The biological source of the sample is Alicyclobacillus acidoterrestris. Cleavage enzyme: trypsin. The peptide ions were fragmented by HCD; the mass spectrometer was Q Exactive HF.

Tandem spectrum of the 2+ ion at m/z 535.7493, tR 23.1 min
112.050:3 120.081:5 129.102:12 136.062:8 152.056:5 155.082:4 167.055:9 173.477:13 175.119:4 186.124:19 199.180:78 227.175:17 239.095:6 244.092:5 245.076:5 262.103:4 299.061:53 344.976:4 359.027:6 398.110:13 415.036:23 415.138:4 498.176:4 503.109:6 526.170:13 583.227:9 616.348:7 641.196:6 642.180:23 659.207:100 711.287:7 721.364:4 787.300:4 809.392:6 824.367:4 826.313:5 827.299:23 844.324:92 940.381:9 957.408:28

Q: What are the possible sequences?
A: LLGKPGY(ph)QD
Confidence in the match: 99%

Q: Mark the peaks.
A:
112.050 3 n/a
120.081 5 n/a
129.102 12 n/a
136.062 8 n/a
152.056 5 n/a
155.082 4 internal PG
167.055 9 n/a
173.477 13 n/a
175.119 4 n/a
186.124 19 internal GK
199.180 78 a2+
227.175 17 b2+
239.095 6 n/a
244.092 5 y2-H2O+
245.076 5 y2-NH3+
262.103 4 y2+
299.061 53 n/a
344.976 4 n/a
359.027 6 n/a
398.110 13 internal PGY(ph)
415.036 23 n/a
415.138 4 n/a
498.176 4 n/a
503.109 6 n/a
526.170 13 internal PGY(ph)Q
583.227 9 n/a
616.348 7 n/a
641.196 6 y5-H2O+
642.180 23 y5-NH3+
659.207 100 y5+
711.287 7 n/a
721.364 4 n/a
787.300 4 y6+
809.392 6 b7+
824.367 4 n/a
826.313 5 y7-H2O+
827.299 23 y7-NH3+
844.324 92 y7+
940.381 9 y8-NH3+
957.408 28 y8+

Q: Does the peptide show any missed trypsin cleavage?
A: Missed cleavages: none.

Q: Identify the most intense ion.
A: At m/z 659.207: y5+, corresponding to the last 5 residues (PGYQD), charge 1+.

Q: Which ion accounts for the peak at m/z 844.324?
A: The ion observed at m/z 844.324 is y7+. It represents the last 7 residues (GKPGYQD), charge 1+.

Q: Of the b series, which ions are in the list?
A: b2 and b7.